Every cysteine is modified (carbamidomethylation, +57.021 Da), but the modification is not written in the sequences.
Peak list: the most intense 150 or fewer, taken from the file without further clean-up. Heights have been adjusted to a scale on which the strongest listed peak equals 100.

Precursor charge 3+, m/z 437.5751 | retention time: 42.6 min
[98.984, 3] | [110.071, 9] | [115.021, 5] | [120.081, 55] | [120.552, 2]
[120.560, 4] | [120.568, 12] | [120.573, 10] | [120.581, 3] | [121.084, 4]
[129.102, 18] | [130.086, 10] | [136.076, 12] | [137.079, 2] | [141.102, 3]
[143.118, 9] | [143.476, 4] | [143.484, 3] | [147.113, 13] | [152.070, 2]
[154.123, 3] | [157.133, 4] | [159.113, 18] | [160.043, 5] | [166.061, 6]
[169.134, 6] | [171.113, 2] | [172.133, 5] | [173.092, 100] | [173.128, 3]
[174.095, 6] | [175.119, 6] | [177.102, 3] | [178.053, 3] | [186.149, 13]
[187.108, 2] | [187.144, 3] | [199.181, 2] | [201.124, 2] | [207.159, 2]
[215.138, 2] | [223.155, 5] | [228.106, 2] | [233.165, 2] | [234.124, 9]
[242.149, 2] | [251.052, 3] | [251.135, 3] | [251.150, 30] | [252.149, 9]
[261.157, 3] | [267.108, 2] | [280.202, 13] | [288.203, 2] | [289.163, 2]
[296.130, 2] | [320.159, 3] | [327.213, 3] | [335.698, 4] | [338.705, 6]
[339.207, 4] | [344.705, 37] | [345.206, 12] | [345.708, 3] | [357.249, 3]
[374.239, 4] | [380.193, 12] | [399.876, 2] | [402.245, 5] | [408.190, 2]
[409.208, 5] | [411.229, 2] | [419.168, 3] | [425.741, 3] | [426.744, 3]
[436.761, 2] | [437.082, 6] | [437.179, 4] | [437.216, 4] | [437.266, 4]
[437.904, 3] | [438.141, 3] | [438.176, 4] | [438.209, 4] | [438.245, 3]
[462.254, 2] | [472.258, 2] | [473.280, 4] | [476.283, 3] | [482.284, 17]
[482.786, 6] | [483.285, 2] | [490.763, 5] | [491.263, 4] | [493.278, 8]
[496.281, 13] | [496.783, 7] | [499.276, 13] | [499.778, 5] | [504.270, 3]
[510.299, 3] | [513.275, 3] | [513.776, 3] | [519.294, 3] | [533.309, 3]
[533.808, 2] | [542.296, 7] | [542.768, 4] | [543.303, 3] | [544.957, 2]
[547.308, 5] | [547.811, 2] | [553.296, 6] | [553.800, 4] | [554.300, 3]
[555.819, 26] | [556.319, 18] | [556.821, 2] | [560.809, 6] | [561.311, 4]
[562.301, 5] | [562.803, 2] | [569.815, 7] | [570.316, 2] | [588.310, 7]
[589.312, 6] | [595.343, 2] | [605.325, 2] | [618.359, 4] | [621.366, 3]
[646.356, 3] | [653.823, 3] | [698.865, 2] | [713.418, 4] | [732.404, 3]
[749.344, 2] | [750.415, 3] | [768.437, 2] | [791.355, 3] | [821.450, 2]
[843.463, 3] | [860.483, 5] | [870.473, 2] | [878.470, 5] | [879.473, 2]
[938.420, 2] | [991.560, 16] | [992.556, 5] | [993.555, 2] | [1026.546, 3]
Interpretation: LHELKEAGLFPG, probability 99%
PTMs: none | Formula: C61H95N15O17 | Cleavages seen: 9 of 11 | Protein match: Chromosome condensation protein dpy-27 (dpy-27, P48996) | Position in protein: 611-622 | Taxon: Caenorhabditis elegans | Measured neutral mass: 1309.703 Da | Peptide ends: one end was not made by the enzyme | Order not fixed by the main ion series: L1-H2, P11-G12
Ion assignments: [(173.092, "y2"), (120.081, "imm. F"), (251.150, "b2"), (991.560, "b9"), (496.281, "b9^2"), (380.193, "b3"), (110.071, "imm. H"), (493.278, "b4"), (496.783, "b9^2 13C"), (569.815, "b10^2"), (174.095, "y2 13C"), (560.809, "b10-H2O^2"), (878.470, "b8"), (223.155, "a2"), (992.556, "b9 13C"), (561.311, "b10-H2O^2 13C"), (750.415, "b6"), (320.159, "y3"), (732.404, "b6-H2O"), (621.366, "b5"), (821.450, "b7"), (570.316, "b10^2 13C"), (879.473, "b8 13C"), (242.149, "internal AGL"), (411.229, "b7^2"), (993.555, "b9 13C2")]

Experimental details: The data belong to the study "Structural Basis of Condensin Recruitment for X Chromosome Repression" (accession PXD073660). Origin (species): Caenorhabditis elegans. The sample: treatment: BS3 cross-linking; dose: 0.5 mM BS3; extract: in-gel trypsin digest of cross-linked bands. The sample was digested using trypsin. Instrument = Orbitrap Ascend.